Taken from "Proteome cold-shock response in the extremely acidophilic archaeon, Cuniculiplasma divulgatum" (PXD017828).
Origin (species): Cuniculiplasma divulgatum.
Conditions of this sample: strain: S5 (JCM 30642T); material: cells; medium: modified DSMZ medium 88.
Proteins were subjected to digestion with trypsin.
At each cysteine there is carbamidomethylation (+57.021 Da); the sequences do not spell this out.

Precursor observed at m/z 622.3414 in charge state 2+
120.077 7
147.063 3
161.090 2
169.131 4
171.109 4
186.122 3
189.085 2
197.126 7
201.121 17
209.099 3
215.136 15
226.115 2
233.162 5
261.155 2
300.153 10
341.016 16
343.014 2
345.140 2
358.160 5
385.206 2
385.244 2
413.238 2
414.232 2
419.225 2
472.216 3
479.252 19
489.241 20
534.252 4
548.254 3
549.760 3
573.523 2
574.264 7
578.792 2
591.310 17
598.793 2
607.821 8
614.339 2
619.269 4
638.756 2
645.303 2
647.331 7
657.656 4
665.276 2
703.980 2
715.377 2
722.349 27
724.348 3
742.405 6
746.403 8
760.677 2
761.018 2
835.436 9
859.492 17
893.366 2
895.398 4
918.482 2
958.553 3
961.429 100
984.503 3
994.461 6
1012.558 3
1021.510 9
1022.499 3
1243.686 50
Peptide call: TSPVLVLDGTNK (confidence 0.90)
Chemical formula: C54H94N14O19 | Error: -11.0 ppm | Share of listed intensity explained: 20% | From protein: 50S ribosomal protein L2 (CPM_1567, A0A1N5W034) | Residues: 48-59 | Taxon: Cuniculiplasma divulgatum
Peak identities:
prec 1243.69
y8 859.49
y7 746.40
y6 647.33
y5 534.25
y9 958.55
b2 189.09
y4 419.23
y2 261.16
a2 161.09
b4 385.21